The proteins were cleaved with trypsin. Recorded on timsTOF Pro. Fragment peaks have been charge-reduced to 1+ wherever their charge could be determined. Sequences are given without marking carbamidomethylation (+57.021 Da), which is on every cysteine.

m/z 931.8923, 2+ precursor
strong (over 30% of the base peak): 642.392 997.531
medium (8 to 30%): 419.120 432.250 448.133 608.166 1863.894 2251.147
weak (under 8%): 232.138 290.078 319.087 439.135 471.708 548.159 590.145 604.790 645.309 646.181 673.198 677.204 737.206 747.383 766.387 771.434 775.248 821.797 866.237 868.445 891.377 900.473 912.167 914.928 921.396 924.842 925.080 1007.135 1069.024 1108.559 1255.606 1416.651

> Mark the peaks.
y2 +GR	232.138
y4 +SL	432.250
y6 +PI	642.392
y7 +E	771.434
y8 +E	900.473
y9 +P	997.531
y11 +EE	1255.606
b2 +[Acetyl]-M[Oxidation]E	319.087
b3 +E	448.133
b4 +C	608.166
b5 +E	737.206
b6 +E	866.237
y10-H2O	1108.559
b4-H2O	590.145
EC internal	290.078
EEC internal	419.120
EECE internal	548.159

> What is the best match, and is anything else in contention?
[Acetyl]-M[Oxidation]EECEEPEEPISLGR
Probability: 99%

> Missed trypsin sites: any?
Count: 0.

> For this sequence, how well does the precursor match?
The m/z calculates to 931.8928, so the error is -0.5 ppm.

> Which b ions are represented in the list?
b2, b3, b4, b5 and b6.